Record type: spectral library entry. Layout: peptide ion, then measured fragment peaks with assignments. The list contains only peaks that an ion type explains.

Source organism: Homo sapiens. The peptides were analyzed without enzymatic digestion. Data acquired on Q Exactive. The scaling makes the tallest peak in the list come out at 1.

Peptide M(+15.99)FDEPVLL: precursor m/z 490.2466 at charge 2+
120.079/0.324 (immonium F)
132.102/0.390 (y1)
169.134/0.080 (int. PV-CO)
197.129/0.097 (int. PV)
245.077/0.095 (int. DE)
245.186/0.427 (y2)
263.104/0.051 (int. FD)
267.117/0.186 (a2)
295.112/0.247 (b2)
342.130/0.134 (int. DEP)
392.131/0.122 (b3-H2O)
410.138/0.389 (b3)
475.183/0.128 (b4-CH4SO)
511.187/0.082 (a4)
521.171/0.086 (b4-H2O)
539.181/1.000 (b4)
636.238/0.366 (b5)
671.300/0.093 (b6-CH4SO)
707.307/0.099 (a6)
717.296/0.068 (b6-H2O)
735.302/0.230 (b6)
Est. probability: 99%

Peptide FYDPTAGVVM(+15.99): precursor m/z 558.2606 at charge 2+
136.076/0.408 (immonium Y)
166.053/1.000 (y1)
181.097/0.068 (int. PT-H2O)
199.108/0.065 (int. PT)
201.123/0.138 (y2-CH4SO)
228.135/0.074 (int. AGV)
252.135/0.115 (int. PTA-H2O)
256.166/0.036 (int. GVV)
265.122/0.694 (y2)
270.145/0.073 (int. PTA)
283.144/0.391 (a2)
311.139/0.077 (b2)
327.167/0.124 (int. PTAG)
327.204/0.040 (int. AGVV)
329.182/0.037 (int. TAGV)
421.212/0.069 (y4)
426.167/0.174 (b3)
426.235/0.270 (int. PTAGV)
492.253/0.045 (y5)
525.302/0.082 (int. PTAGVV)
690.355/0.102 (y7)
695.300/0.047 (b6)
752.325/0.218 (b7)
833.386/0.056 (b8-H2O)
851.391/0.174 (b8)
950.471/0.039 (b9)
Est. probability: 99%

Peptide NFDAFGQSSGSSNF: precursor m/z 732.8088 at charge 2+
120.078/1.000 (immonium F)
166.087/0.269 (y1)
202.082/0.117 (int. SN)
234.124/0.505 (a2)
245.092/0.095 (b2-NH3)
262.118/0.508 (b2)
263.103/0.158 (y2-NH3)
280.130/0.163 (y2)
334.140/0.164 (int. FDA)
346.139/0.138 (int. GSSN)
350.136/0.077 (y3-NH3)
359.133/0.081 (b3-H2O)
360.118/0.059 (b3-NH3)
367.162/0.058 (y3)
377.144/0.374 (b3)
420.186/0.056 (a4)
430.174/0.095 (b4-H2O)
431.157/0.059 (b4-NH3)
448.183/0.382 (b4)
493.208/0.139 (y5-H2O)
511.223/0.128 (y5)
595.255/0.151 (b5)
635.255/0.054 (b6-NH3)
668.251/0.061 (y7-NH3)
685.278/0.116 (y7)
780.335/0.120 (b7)
853.340/0.093 (y9-NH3)
867.361/0.102 (b8)
870.351/0.068 (y9)
Est. probability: 99%

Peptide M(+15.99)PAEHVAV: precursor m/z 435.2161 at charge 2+
171.113/0.089 (y2-H2O)
181.097/0.052 (b2-CH4SO)
189.123/0.202 (y2)
217.101/0.037 (a2)
245.096/0.038 (b2)
338.145/0.061 (int. AEH)
361.693/0.062 (y7(2+))
425.251/0.032 (y4)
437.212/0.068 (int. AEHV)
445.175/0.090 (b4)
518.237/0.690 (b5-CH4SO)
534.267/0.137 (int. PAEHV)
564.222/0.084 (b5-H2O)
582.234/1.000 (b5)
605.308/0.058 (int. PAEHVA)
617.304/0.301 (b6-CH4SO)
625.327/0.068 (y6)
653.307/0.130 (a6)
681.304/0.303 (b6)
688.345/0.223 (b7-CH4SO)
704.365/0.025 (y7-H2O)
722.385/0.159 (y7)
752.338/0.137 (b7)
Est. probability: 99%

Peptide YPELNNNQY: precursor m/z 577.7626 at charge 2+
136.076/1.000 (immonium Y)
182.081/0.618 (y1)
233.128/0.096 (a2)
261.122/0.166 (b2)
292.129/0.124 (y2-H2O)
293.113/0.286 (y2-NH3)
340.187/0.142 (int. PEL)
390.166/0.303 (b3)
475.258/0.093 (a4)
503.247/0.258 (b4)
617.295/0.293 (b5)
714.309/0.113 (b6-NH3)
731.337/0.304 (b6)
828.353/0.122 (b7-NH3)
845.376/0.156 (b7)
973.418/0.067 (b8)
974.435/0.062 (y8-NH3)
Est. probability: 95%

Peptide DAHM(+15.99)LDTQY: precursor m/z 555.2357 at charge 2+
136.076/0.605 (immonium Y)
182.081/0.662 (y1)
230.113/0.086 (int. TQ)
285.101/0.055 (int. HM(+15.99))
292.130/0.143 (y2-H2O)
293.113/0.385 (y2-NH3)
306.120/0.055 (b3-H2O)
310.141/0.081 (y2)
324.131/0.368 (b3)
350.139/0.174 (b6(2+))
394.161/0.064 (y3-NH3)
400.667/0.100 (b7(2+))
407.169/0.095 (b4-CH4SO)
471.165/0.562 (b4)
513.213/0.182 (int. HM(+15.99)LD)
520.251/0.070 (b5-CH4SO)
584.249/0.506 (b5)
635.279/0.301 (b6-CH4SO)
699.276/1.000 (b6)
736.321/0.213 (b7-CH4SO)
864.380/0.133 (b8-CH4SO)
910.369/0.075 (b8-H2O)
928.378/0.192 (b8)
Est. probability: 99%